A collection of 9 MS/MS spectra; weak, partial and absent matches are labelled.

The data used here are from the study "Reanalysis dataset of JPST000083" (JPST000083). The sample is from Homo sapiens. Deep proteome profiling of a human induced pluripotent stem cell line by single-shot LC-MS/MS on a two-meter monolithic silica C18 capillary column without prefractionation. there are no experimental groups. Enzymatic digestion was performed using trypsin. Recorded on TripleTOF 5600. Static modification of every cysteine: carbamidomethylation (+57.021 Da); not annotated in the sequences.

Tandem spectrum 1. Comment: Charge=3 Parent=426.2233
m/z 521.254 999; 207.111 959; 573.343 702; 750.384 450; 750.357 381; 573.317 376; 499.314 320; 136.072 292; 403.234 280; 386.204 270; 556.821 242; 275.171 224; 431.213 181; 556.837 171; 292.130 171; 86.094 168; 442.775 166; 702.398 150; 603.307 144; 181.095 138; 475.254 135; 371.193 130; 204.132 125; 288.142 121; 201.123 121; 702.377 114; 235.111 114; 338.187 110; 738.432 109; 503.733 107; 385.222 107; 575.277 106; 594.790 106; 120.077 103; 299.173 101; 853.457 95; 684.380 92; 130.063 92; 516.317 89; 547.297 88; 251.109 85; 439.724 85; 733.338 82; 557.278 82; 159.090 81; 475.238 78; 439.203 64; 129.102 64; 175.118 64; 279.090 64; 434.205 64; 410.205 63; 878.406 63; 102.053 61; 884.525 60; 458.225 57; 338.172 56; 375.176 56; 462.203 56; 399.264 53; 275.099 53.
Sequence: LSSTWEGIQAGK
Reliability: 99%
Chemical formula: C56H89N15O19; Calculated monoisotopic mass: 1275.6459 Da; Intensity explained: 28%; From protein: Transaldolase (TALDO1, P37837); Neutral mass: 1275.648 Da
Ion assignments: y6 (573.343) | y4 (403.234) | y4-NH3 (386.204) | y3 (275.171) | immonium L/I (86.094) | b4-H2O (371.193) | y2 (204.132) | b2 (201.123) | y7 (702.377) | y4-H2O (385.222) | b5 (575.277) | int. GIQ (299.173) | y7-H2O (684.380) | y5 (516.317) | b5-H2O (557.278) | immonium W (159.090) | y1-H2O (129.102)

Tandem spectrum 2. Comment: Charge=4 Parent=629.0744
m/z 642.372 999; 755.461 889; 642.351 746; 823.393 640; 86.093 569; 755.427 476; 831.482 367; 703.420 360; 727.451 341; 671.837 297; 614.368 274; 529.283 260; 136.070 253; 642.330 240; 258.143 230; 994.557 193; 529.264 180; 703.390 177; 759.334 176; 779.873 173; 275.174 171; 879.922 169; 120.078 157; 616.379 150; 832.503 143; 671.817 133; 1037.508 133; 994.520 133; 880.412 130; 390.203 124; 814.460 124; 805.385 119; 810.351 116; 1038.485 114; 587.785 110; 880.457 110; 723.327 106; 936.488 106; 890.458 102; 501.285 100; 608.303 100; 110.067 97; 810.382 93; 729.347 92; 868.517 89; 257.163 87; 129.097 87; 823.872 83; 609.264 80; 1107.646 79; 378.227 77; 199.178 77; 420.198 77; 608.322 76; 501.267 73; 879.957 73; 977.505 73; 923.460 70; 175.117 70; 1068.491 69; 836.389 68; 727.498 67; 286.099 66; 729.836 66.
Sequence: GRESVLIISTDPAHNISDAFDQK
Reliability: 99%
Chemical formula: C108H173N31O38; Calculated monoisotopic mass: 2512.2558 Da; Intensity explained: 39%; From protein: ATPase GET3 (GET3, O43681); Neutral mass: 2512.268 Da
Ion assignments: b6 (642.351) | y15^2 (823.393) | b7 (755.427) | a7 (727.451) | a6 (614.368) | y2-NH3 (258.143) | b5 (529.264) | y14^2 (779.873) | y2 (275.174) | y16^2 (879.922) | immonium F (120.078) | y12^2 (671.817) | y9 (1037.508) | y3 (390.203) | y7 (810.351) | y10^2 (587.785) | y6 (723.327) | y5 (608.303) | y13^2 (729.347) | b8 (868.517) | y2-H2O (257.163) | b7^2 (378.227) | y8 (923.460)

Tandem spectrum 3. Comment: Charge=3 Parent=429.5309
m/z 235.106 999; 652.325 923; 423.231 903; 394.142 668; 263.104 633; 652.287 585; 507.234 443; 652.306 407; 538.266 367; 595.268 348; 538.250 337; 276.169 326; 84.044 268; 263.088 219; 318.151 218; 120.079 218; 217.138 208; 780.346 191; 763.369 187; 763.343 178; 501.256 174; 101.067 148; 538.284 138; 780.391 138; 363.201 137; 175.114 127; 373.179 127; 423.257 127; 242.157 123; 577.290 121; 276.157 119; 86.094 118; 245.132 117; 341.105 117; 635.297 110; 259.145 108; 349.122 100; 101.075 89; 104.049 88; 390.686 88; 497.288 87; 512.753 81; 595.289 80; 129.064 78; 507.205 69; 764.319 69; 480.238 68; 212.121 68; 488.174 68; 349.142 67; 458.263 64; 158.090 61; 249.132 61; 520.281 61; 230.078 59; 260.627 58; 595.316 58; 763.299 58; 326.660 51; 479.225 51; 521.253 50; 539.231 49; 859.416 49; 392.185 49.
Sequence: DFMIQGGDFTR
Reliability: 99%
Chemical formula: C56H83N15O18S; Calculated monoisotopic mass: 1285.5761 Da; Intensity explained: 55%; From protein: Peptidyl-prolyl cis-trans isomerase B (PPIB, P23284); Neutral mass: 1285.571 Da
Ion assignments: a2 (235.106) | y3 (423.231) | b3 (394.142) | b2 (263.104) | b4 (507.234) | y6 (652.306) | y4 (538.266) | y2 (276.169) | immonium Q-NH3 (84.044) | y6-NH3^2 (318.151) | immonium F (120.079) | int. MI-CO (217.138) | y7-NH3 (763.343) | y10-H2O^2 (577.290) | immonium L/I (86.094) | int. MI (245.132) | b5 (635.297) | y2-NH3 (259.145) | y7^2 (390.686) | y9^2 (512.753) | y5 (595.289) | y3^2 (212.121) | y1-NH3 (158.090) | int. GGD (230.078) | y4-H2O^2 (260.627) | y6^2 (326.660)

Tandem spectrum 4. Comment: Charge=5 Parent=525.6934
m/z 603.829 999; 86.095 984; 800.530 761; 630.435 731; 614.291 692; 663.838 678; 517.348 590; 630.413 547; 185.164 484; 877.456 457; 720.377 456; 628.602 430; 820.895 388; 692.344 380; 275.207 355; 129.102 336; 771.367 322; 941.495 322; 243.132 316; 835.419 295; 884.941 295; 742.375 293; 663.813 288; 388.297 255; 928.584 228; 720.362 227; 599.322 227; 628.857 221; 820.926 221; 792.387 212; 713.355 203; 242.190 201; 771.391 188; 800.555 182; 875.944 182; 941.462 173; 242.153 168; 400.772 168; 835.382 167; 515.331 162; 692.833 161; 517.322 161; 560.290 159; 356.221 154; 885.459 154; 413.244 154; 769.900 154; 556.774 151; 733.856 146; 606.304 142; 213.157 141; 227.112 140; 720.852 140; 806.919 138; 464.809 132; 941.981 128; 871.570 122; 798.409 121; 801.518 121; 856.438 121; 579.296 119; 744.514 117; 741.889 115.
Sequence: IVSRPEELREDDVGTGAGLLEIKK
Reliability: 90%
Chemical formula: C113H194N32O39; Calculated monoisotopic mass: 2623.4181 Da; Intensity explained: 34%; From protein: T-complex protein 1 subunit gamma (CCT3, P49368); Neutral mass: 2623.431 Da
Ion assignments: immonium L/I (86.095) | y7 (800.530) | y5 (630.413) | a2 (185.164) | b16^2 (877.456) | y2 (275.207) | y1-H2O (129.102) | y3 (388.297) | y9 (928.584) | b12^2 (720.362) | b18^2 (941.462) | int. AGL (242.153) | y7^2 (400.772) | y10^2 (515.331) | int. LLE (356.221) | int. GLLE (413.244) | b13^2 (769.900) | b2 (213.157) | y8 (871.570) | b14^2 (798.409)

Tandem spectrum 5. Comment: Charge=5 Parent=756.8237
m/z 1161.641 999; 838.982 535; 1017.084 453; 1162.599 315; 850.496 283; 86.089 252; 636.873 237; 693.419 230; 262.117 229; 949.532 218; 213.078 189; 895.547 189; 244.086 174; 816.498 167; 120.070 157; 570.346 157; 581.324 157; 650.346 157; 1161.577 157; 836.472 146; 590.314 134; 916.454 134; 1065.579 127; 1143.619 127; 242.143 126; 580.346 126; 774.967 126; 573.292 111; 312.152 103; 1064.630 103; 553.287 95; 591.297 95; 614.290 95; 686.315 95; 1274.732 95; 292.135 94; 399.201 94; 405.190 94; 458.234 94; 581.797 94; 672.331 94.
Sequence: VATGKLPINHQIIYQLQDVFNLLPDVSLQEFVK
Reliability: 60%
Runners-up: other 40%
Neutral mass: 3779.082 Da
Ion assignments: b15^2 (838.982) | b12^2 (636.873) | b13^2 (693.419) | y8 (949.532) | y5 (650.346) | y10-H2O (1143.619)

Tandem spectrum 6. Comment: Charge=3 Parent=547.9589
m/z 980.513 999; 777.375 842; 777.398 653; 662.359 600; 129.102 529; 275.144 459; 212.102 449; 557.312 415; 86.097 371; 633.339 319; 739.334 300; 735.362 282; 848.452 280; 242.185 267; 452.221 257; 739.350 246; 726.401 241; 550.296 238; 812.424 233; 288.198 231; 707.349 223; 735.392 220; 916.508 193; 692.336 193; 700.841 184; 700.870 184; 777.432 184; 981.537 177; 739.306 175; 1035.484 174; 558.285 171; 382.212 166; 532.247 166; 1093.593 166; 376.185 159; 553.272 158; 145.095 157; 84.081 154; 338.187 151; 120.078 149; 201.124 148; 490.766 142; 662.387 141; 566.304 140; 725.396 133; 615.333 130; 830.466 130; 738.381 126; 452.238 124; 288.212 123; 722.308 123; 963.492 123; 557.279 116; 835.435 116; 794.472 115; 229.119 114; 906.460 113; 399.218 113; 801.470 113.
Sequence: LKPNLGNGADLPNYR
Reliability: 90%
Chemical formula: C72H116N22O22; Calculated monoisotopic mass: 1640.8635 Da; Intensity explained: 39%; From protein: Nuclear migration protein nudC (NUDC, Q9Y266); Neutral mass: 1640.855 Da
Ion assignments: b10 (980.513) | y6 (777.398) | y5 (662.359) | y4^2 (275.144) | immonium L/I (86.097) | b9-NH3 (848.452) | b2 (242.185) | y3 (452.221) | y13-NH3^2 (692.336) | y13^2 (700.841) | b8-NH3 (777.432) | y4-NH3 (532.247) | b11 (1093.593) | int. PNLGNG (553.272) | immonium K-NH3 (84.081) | y2 (338.187) | b10^2 (490.766) | b10-NH3 (963.492)

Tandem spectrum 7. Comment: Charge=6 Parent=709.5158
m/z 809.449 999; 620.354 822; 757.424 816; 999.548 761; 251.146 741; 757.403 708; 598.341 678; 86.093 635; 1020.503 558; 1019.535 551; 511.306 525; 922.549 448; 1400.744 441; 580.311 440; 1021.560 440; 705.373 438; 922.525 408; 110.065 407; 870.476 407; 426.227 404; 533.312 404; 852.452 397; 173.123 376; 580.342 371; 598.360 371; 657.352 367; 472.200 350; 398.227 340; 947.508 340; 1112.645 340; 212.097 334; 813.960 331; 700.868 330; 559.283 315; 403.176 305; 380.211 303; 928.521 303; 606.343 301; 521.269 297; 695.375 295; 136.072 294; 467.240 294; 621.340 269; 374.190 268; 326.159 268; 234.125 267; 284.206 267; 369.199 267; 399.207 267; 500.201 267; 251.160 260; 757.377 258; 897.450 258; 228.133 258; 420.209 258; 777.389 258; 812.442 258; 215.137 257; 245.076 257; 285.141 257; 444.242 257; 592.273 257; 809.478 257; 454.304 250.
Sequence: IHFISPNIYCCGAGTAADTDMTTQLISSNLELHSLSTGR
Reliability: 90%
Chemical formula: C180H287N51O62S3; Calculated monoisotopic mass: 4251.0035 Da; Intensity explained: 36%; From protein: Proteasome subunit beta type-7 (PSMB7, Q99436); Neutral mass: 4251.051 Da
Ion assignments: b7 (809.449) | y6 (620.354) | y9 (999.548) | b2 (251.146) | y7 (757.403) | b5 (598.341) | b4 (511.306) | y13 (1400.744) | b8 (922.525) | y8 (870.476) | y5 (533.312) | y12^2 (657.352) | b3 (398.227) | y15^2 (813.960) | y13^2 (700.868) | b3-H2O (380.211) | y17^2 (928.521)

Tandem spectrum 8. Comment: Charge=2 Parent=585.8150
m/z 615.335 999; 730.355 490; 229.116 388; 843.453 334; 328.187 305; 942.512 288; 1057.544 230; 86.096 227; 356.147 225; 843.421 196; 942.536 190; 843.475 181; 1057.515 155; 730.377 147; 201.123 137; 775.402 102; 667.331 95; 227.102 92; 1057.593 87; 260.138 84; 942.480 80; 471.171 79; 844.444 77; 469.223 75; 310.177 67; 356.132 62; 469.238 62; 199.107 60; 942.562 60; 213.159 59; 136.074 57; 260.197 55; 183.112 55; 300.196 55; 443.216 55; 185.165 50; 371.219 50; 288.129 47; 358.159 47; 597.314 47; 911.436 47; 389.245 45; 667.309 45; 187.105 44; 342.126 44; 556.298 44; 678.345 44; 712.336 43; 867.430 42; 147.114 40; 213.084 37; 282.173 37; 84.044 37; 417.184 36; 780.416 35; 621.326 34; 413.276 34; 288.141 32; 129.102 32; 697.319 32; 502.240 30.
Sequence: IDVLDPEELK
Reliability: 99%
Chemical formula: C52H87N11O19; Calculated monoisotopic mass: 1169.6180 Da; Intensity explained: 64%; From protein: Protein PBDC1 (PBDC1, Q9BVG4); Neutral mass: 1169.615 Da
Ion assignments: y5 (615.335) | y6 (730.355) | b2 (229.116) | y7 (843.453) | b3 (328.187) | y8 (942.512) | y9 (1057.544) | immonium L/I (86.096) | int. PEE (356.147) | a2 (201.123) | int. PE (227.102) | int. DPEE (471.171) | b3-H2O (310.177) | int. PE-CO (199.107) | int. VL (213.159) | y2 (260.197) | a3 (300.196) | int. DVLD (443.216) | int. VL-CO (185.165) | y5-H2O (597.314) | b8 (911.436) | y3 (389.245) | b5 (556.298) | y1 (147.114) | immonium E-H2O (84.044) | y1-H2O (129.102)

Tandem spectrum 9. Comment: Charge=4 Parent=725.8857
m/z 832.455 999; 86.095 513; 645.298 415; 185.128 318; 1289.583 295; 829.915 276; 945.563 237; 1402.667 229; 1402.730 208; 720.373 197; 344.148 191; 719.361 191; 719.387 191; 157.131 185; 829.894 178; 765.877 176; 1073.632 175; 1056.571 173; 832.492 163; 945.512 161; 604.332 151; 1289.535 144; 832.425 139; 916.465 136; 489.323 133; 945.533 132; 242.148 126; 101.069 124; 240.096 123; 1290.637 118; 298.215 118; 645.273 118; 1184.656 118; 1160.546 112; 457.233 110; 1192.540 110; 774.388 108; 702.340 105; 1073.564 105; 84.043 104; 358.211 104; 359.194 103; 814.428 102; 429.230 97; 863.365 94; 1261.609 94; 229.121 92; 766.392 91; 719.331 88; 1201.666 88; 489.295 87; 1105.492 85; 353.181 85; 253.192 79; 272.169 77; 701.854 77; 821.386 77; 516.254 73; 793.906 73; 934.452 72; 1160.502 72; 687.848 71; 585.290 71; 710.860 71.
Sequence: ALIPSLEGRFEDEELQQILDDIQTK
Reliability: 90%
Chemical formula: C127H206N32O45; Calculated monoisotopic mass: 2899.4815 Da; Intensity explained: 41%; From protein: DNA-directed RNA polymerase II subunit RPB4 (POLR2D, O15514); Neutral mass: 2899.514 Da
Ion assignments: y7 (832.455) | immonium L/I (86.095) | b2 (185.128) | b13-H2O^2 (720.373) | int. LDD (344.148) | y6 (719.361) | a2 (157.131) | y9-NH3 (1056.571) | y5 (604.332) | y8 (945.533) | b3 (298.215) | int. ILDD (457.233) | y6-NH3 (702.340) | y9 (1073.564) | y3-H2O (358.211) | y3-NH3 (359.194) | y7-H2O (814.428) | y10 (1201.666) | y4 (489.295) | b14^2 (793.906)